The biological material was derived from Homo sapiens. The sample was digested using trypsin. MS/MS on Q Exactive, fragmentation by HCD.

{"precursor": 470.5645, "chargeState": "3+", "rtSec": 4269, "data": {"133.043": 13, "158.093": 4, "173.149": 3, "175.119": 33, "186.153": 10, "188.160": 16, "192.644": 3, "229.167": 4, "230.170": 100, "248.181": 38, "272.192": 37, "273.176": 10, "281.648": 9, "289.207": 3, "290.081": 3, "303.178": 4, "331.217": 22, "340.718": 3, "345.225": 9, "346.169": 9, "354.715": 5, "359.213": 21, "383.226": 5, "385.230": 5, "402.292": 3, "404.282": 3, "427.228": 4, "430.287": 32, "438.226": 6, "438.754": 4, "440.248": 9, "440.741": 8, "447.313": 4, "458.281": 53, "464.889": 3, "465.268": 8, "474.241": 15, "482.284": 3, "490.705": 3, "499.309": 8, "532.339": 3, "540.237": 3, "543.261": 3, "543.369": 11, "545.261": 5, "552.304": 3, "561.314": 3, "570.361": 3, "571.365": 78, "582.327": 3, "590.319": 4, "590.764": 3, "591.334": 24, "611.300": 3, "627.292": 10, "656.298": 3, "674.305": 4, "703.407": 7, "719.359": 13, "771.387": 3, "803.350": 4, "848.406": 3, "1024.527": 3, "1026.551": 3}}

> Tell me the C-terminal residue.
R, arginine.

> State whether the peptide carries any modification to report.
Yes, record a TMT 6/10/11-plex tag on the N-terminus, carbamidomethylation on C3 and carbamidomethylation on C6.

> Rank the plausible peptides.
[TMT6plex]-TVC[Carbamidomethyl]EEC[Carbamidomethyl]ARR (prob. 0.99)

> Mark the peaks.
y1+: 175.119
y4++: 281.648
y5++: 346.169
y7++: 490.705
y8++: 540.237
b1+: 331.217
b2+: 430.287
b3+: 590.319
b4+: 719.359
b5+: 848.406
y1-NH3+: 158.093
y3-NH3+: 385.230
y4-NH3+: 545.261
y5-NH3+: 674.305
y6-NH3+: 803.350
a2+: 402.292
precursor-NH3+++: 464.889
imm C(cam): 133.043
intact tag: 230.170

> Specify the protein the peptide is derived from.
E3 ubiquitin-protein ligase MIB2 (MIB2, Q96AX9), residues 851 to 859.